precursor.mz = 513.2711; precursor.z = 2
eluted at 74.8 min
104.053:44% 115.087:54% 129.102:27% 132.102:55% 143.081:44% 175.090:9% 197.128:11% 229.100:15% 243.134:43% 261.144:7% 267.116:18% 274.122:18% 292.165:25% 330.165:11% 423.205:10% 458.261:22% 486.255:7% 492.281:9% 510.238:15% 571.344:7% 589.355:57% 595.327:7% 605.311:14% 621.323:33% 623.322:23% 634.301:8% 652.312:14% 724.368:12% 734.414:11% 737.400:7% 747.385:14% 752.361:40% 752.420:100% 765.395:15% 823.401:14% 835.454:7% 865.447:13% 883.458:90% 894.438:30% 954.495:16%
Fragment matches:
- 132.102: y(1)
- 261.144: y(2)
- 589.355: y(5)
- 752.420: y(6)
- 883.458: y(7)
- 954.495: y(8)
- 143.081: b(2)
- 274.122: b(3)
- 652.312: b(6)
- 765.395: b(7)
- 894.438: b(8)
- 243.134: y(2)-18
- 571.344: y(5)-18
- 734.414: y(6)-18
- 865.447: y(7)-18
- 634.301: b(6)-18
- 747.385: b(7)-18
- 115.087: a(2)
- 737.400: a(7)
- 292.165: internal YK
- 330.165: internal SLE
- 423.205: internal MYK
- 458.261: internal KSLE
- 492.281: internal YKSL
- 510.238: internal MYKS
- 104.053: imm M
Plausible peptides:
1) AAMYKSLEL | 99%
Error: +1.3 ppm | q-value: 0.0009 | From protein: Cytoplasmic FMR1-interacting protein 1 (CYFIP1, Q7L576) | Protein positions: 774-782 | Taxon: Homo sapiens | Order not shown by the fragments: K5-S6

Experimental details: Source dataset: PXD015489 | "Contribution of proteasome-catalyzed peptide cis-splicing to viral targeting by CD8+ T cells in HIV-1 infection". Organism(s): Homo sapiens. Experimental condition: strain: CD4.221 HLA-C*03:03 transfectant; material: B cell line cells; treatment: HIV-1 NL4-3 infection; extract: HLA class I-bound peptides (W6/32 immunoprecipitation). Keep in mind that nobody digested this sample with a protease before measuring it. Recorded on Orbitrap Fusion Lumos.